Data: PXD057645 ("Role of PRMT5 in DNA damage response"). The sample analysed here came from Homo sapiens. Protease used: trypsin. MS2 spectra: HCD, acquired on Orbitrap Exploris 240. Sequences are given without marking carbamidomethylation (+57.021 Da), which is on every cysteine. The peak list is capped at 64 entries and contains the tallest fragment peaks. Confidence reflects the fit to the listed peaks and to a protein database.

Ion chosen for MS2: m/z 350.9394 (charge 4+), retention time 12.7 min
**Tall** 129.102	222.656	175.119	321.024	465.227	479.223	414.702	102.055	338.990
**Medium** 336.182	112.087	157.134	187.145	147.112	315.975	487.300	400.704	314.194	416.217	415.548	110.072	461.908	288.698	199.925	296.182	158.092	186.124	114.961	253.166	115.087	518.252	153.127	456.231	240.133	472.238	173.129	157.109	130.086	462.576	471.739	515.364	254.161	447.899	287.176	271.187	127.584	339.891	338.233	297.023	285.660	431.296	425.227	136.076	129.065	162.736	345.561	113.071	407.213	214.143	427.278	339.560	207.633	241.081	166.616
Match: RREQEEELRR - very strong
Modifications: none | Elemental formula: C55H97N23O20 | Calculated monoisotopic mass: 1399.7280 Da | Error: +0.3 ppm | Taxon: Homo sapiens
Ion assignments: y1 +R at 175.119; y3(2+) +LR at 222.656; y4(2+) +E at 287.176; y6(2+) +EE at 416.217; y9(3+) +REQ at 415.548; b2(2+) +RR at 157.109; b4(2+) +EQ at 285.660; b6(2+) +EE at 414.702; b7(2+) +E at 479.223; y1-NH3 at 158.092; y2-NH3 at 314.194; y3-NH3 at 427.278; y3-NH3(2+) at 214.143; y6-H2O(2+) at 407.213; y7-NH3(2+) at 471.739; b2-NH3 at 296.182; b3-NH3 at 425.227; imm E at 102.055; imm R-NH3 at 112.087; y7-NH3(2+) 13C at 472.238